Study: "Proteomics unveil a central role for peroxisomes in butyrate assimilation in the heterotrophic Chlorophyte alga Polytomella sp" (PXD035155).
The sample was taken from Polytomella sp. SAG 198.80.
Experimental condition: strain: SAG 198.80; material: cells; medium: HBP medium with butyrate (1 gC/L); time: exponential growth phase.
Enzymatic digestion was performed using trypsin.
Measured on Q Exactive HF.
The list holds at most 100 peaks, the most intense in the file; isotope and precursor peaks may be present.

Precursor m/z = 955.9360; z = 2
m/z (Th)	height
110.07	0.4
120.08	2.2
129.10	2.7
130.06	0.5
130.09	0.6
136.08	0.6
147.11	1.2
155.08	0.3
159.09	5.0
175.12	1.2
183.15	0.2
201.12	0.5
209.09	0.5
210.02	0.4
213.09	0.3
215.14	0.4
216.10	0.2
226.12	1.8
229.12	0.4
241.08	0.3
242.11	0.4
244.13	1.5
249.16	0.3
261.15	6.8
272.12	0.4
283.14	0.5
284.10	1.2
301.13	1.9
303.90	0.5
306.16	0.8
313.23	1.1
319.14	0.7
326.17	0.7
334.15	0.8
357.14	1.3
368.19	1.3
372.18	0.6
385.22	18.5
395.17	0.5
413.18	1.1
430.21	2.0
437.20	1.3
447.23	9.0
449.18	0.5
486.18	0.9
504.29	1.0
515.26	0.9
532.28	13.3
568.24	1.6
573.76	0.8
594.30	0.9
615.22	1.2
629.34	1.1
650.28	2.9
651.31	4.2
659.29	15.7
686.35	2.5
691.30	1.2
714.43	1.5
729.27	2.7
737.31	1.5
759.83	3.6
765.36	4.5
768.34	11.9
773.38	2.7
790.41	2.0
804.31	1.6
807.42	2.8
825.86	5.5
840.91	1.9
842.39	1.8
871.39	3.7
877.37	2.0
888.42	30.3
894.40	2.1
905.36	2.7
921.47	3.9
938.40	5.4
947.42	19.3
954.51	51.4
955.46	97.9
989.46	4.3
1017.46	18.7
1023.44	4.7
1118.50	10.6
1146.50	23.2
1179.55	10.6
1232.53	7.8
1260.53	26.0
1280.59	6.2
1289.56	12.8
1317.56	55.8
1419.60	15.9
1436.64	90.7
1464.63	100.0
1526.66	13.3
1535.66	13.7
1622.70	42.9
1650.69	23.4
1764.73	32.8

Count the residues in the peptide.
16 residues.

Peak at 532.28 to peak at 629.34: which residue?
Spacing 97.06 -> proline (P), residue mass 97.05.

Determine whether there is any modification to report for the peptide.
No, there is none to report.

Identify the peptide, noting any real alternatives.
RLDFPGSDEENGFWNK (confidence 99%)

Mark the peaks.
- 147.11: y1+
- 261.15: y2+
- 447.23: y3+
- 594.30: y4+
- 651.31: y5+
- 765.36: y6+
- 894.40: y7+
- 1023.44: y8+
- 1526.66: y13+
- 385.22: b3+
- 532.28: b4+
- 629.34: b5+
- 686.35: b6+
- 773.38: b7+
- 888.42: b8+
- 1017.46: b9+
- 1146.50: b10+
- 573.76: b10++
- 1260.53: b11+
- 1317.56: b12+
- 659.29: b12++
- 1464.63: b13+
- 1650.69: b14+
- 825.86: b14++
- 1764.73: b15+
- 129.10: y1-H2O+
- 130.09: y1-NH3+
- 244.13: y2-NH3+
- 430.21: y3-NH3+
- 877.37: y7-NH3+
- 368.19: b3-NH3+
- 515.26: b4-NH3+
- 871.39: b8-NH3+
- 650.28: b12-H2O++
- 504.29: a4+
- 989.46: a9+
- 1118.50: a10+
- 1289.56: a12+
- 1436.64: a13+
- 947.42: precursor-NH3++
- 155.08: PG internal
- 201.12: LD-CO internal
- 229.12: LD internal
- 242.11: PGS internal
- 301.13: WN internal
- 319.14: NGF internal
- 357.14: PGSD internal
- 486.18: PGSDE internal
- 615.22: PGSDEE internal
- 120.08: imm. F
- 159.09: imm. W

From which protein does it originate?
Thioredoxin reductase (PPAR00522_LOCUS14287, A0A7S0V3V0, Polytomella parva), residues 124 to 139.

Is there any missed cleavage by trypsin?
Yes, 1; the enzyme did not cut after R1.

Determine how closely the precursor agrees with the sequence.
m/z calculated: 955.9370. Resulting error: -1.1 ppm.